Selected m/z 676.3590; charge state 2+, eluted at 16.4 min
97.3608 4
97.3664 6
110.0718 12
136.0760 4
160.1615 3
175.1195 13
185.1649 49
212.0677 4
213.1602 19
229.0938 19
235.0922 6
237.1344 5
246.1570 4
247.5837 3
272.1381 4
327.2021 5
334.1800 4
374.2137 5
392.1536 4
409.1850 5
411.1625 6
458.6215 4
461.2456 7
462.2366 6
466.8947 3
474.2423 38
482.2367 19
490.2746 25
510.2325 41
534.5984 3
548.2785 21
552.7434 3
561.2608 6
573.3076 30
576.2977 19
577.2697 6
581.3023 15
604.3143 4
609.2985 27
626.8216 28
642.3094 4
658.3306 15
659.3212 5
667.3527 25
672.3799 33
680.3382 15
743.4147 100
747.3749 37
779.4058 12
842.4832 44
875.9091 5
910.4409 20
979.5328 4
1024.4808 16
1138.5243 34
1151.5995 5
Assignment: VTGDHVAVVGQNR
ID confidence: 0.99
Modifications: none | Calculated monoisotopic mass: 1350.7004 Da | Error: +2.2 ppm | Explained intensity: 61% | Protein: DNA topoisomerase 4 subunit A (parC, A1B539) | Species: Paracoccus denitrificans | Observed mass: 1350.703 Da | Order not fixed by the main ion series: G3-D4, G10-N12
Fragment annotation: 110.0718 = H immonium, 175.1195 = y1, 237.1344 = int. HV, 272.1381 = y2-NH3, 409.1850 = int. GDHV, 411.1625 = int. TGDH, 474.2423 = y4, 482.2367 = a5, 490.2746 = y9++, 510.2325 = b5, 573.3076 = y5, 576.2977 = y11++, 581.3023 = a6, 609.2985 = b6, 626.8216 = y12++, 667.3527 = prec-H2O++, 672.3799 = y6, 680.3382 = b7, 743.4147 = y7, 779.4058 = b8, 842.4832 = y8, 979.5328 = y9, 1151.5995 = y11
Looks chimeric with: VINNYAQSSGAAR (2+), giving 213.1602 = b2, 246.1570 = y2, 327.2021 = b3, 374.2137 = y4, 461.2456 = y5, 548.2785 = y6, 747.3749 = y8, 910.4409 = y9, 1024.4808 = y10, 1138.5243 = y11

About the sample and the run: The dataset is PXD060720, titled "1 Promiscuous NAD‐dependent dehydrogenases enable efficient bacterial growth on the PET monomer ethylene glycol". The sample was obtained from Paracoccus denitrificans SD1. enzyme=trypsin. Spectra from Orbitrap Exploris 480, fragmentation method HCD.